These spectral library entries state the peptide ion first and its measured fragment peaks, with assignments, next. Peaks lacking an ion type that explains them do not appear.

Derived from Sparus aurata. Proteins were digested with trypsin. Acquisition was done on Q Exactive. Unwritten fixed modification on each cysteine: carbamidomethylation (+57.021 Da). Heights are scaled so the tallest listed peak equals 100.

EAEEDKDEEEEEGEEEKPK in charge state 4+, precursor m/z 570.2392
159.077 7 int(EG-28)
173.092 15 a2
183.077 26 b2-18
187.071 13 int(EG)
201.087 10 b2
226.155 16 y2-18
231.098 12 int(EE-28)
241.082 34 int(EE-18)
244.166 100 y2
259.093 29 int(EE)
298.104 9 int(EEG-18)
312.120 9 b3-18
316.114 6 int(EEG)
359.157 11 int(DKD)
372.261 13 y3
408.709 10 y7^2
464.226 16 y8-18^2
473.232 7 y8^2
484.241 8 int(EEKP)
501.304 11 y4
528.747 8 y9-18^2
537.752 6 y9^2
593.268 10 y10-18^2
602.272 8 y10^2
630.346 25 y5
798.405 7 y7-18
816.412 34 y7
928.355 14 b8-18
945.452 16 y8
1057.395 7 b9-18
Posterior probability: 99%

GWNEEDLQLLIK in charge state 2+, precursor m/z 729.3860
101.071 26 Imm-Q
102.055 27 Imm-E
129.102 63 y1-18
130.086 48 y1-17
147.112 85 y1
159.091 60 Imm-W
216.112 100 a2
244.107 98 b2
260.196 35 y2
355.232 29 int(LQL)
357.176 17 int(DLQ)
358.149 16 b3
373.278 28 y3
470.259 16 int(DLQL)
486.363 29 y4
614.420 21 y5
727.504 21 y6
842.531 37 y7
971.572 38 y8
1100.622 24 y9
1214.661 35 y10
Posterior probability: 99%

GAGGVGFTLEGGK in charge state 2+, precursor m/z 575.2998
84.045 41 Imm-E-18
84.081 35 Imm-K-17
86.097 100 Imm-L/I
101.071 44 a2
102.055 30 Imm-E
120.080 39 Imm-F
129.065 73 b2
129.102 55 y1-18
130.086 25 y1-17
147.112 44 y1
157.097 9 int(GV)
186.086 12 b3
186.123 14 y2-18
214.117 11 int(GGV)
215.113 15 a4
215.138 16 int(TL)
243.108 42 b4
243.133 13 int(LE)
261.155 38 y3
314.181 43 a5
342.176 9 b5
372.186 9 y4-18
390.196 25 y4
503.281 13 y5
604.328 24 y6
751.394 15 y7
791.393 30 y8-17
808.415 92 y8
890.461 17 y9-17
1021.525 12 y11
Posterior probability: 99%

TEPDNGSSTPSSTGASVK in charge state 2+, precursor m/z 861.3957
129.102 7 y1-18
147.112 7 y1
185.092 13 int(PS)
203.102 25 a2
213.086 39 b2-18
231.097 14 b2
246.181 9 y2
327.130 19 int(PDN)
333.212 14 y3
384.149 6 int(PDNG)
471.183 9 int(PDNGS)
649.348 7 y7
737.345 13 y16-18^2
737.841 36 y16-17^2
746.347 79 y16^2
833.434 100 y9
934.486 15 y10
1021.515 22 y11
1108.550 22 y12
1165.567 30 y13
1279.608 15 y14
1280.612 15 y14 13C
1394.633 12 y15
1491.687 15 y16
Posterior probability: 99%